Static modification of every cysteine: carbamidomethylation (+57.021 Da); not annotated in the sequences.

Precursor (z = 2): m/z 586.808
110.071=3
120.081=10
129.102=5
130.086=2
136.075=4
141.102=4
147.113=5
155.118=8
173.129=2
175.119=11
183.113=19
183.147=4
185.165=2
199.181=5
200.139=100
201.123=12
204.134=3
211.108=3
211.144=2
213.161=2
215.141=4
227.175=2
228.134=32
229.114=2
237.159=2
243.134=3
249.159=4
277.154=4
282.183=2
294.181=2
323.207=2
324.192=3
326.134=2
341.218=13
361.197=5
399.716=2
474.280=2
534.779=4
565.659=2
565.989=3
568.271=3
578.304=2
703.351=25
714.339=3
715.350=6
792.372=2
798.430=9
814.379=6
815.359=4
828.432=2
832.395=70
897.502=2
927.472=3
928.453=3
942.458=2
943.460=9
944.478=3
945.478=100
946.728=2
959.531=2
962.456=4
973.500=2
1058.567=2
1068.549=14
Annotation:
y_1: 175.119
LL-CO internal: 199.181
a_2: 200.139
b_2-NH3: 211.108
LE-CO internal: 215.141
LL internal: 227.175
b_2: 228.134
LE internal: 243.134
b_3-H2O: 323.207
b_3-NH3: 324.192
b_3: 341.218
y_2: 361.197
y_3: 474.280
y_5: 703.351
y_6-H2O: 814.379
y_6: 832.395
y_7-H2O: 927.472
y_7-NH3: 928.453
y_7: 945.478
y_8: 1058.567
Match: NLLEDNLWR
Reliability: secure, 99%
Alternatives: n/a
Modifications: none; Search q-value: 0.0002; Measured neutral mass: 1171.601 Da; Order not shown by the fragments: D5-N6

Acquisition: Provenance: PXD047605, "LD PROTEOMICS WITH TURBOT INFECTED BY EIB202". Sample: Scophthalmus maximus. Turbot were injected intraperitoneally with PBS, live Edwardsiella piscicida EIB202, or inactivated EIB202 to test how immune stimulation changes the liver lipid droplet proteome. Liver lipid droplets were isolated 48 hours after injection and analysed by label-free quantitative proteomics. Conditions of this sample: material: liver lipid droplets; time: 48 hours post-injection; treatment: PBS injection (control). The digest was prepared with trypsin. Instrument: Q Exactive HF, HCD.